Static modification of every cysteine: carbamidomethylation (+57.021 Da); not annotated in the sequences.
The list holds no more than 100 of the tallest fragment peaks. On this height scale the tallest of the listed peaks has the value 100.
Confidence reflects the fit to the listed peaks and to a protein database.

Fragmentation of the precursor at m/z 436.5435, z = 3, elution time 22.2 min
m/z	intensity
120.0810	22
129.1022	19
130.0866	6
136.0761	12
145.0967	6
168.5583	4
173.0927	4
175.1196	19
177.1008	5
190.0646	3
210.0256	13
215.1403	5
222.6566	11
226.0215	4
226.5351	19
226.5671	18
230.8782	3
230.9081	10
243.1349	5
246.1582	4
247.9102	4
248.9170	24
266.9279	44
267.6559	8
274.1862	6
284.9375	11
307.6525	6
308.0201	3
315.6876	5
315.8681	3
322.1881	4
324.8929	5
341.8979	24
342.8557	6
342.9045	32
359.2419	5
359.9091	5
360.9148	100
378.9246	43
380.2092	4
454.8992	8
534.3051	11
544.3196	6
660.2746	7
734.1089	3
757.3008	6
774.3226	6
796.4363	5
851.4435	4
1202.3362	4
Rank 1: CLRDDNPYVR
Confidence: very likely
Modifications: only the fixed ones
Calculated mass: 1306.6088 Da
Precursor error: -0.1 ppm
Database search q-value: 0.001
Precursor neutral mass: 1306.609 Da
Interpreted peaks: y1 +R at 175.1196; y2 +V at 274.1862; y4 +PY at 534.3051; y4++ at 267.6559; b5 at 660.2746; b6 +N at 774.3226; b6-NH3 at 757.3008; immonium Y at 136.0761

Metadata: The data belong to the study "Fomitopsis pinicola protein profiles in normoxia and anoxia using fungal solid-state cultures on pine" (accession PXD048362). The sample was taken from Fomitopsis pinicola. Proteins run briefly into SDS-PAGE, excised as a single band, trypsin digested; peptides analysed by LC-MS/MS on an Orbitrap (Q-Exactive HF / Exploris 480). Protein digestion was performed with trypsin. Data acquired on Orbitrap Exploris 480.